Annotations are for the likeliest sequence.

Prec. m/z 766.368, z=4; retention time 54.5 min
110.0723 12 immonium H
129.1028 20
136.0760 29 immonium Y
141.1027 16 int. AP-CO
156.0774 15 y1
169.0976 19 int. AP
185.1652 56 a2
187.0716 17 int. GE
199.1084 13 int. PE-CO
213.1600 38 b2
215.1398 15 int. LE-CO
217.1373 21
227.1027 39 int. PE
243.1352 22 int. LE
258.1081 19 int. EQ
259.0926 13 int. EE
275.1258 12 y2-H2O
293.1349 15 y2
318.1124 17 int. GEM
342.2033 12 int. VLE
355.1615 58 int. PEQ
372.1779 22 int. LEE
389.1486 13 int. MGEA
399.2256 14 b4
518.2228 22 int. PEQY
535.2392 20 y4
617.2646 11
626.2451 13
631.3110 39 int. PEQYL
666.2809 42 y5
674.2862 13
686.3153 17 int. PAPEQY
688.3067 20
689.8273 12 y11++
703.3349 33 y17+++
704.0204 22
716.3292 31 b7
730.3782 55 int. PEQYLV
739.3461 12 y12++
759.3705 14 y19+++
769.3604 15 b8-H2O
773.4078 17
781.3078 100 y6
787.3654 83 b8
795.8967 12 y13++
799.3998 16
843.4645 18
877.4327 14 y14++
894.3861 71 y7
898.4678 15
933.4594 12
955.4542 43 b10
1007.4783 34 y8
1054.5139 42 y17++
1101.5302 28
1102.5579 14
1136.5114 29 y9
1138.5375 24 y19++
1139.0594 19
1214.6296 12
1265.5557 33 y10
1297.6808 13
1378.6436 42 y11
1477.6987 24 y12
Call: VLGEMGEAPAPEQYLVLEELIDMNQHH (prob. 99%)
Modified residues: none
Elemental formula: C134H208N34O44S2
Theoretical neutral mass: 3061.4525 Da
Matched intensity: 83%
Bonds covered: 18 of 26
Protein match: Mevalonate kinase (MVK, Q03426)
Protein positions: 278-304
Species: Homo sapiens
Neutral mass: 3061.443 Da
Residues whose order the peaks leave open: V1-L2, G3-E4, M5-E7, P9-A10, P11-Q13, N24-Q25

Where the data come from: Organism of origin: Homo sapiens. Fragmented using HCD.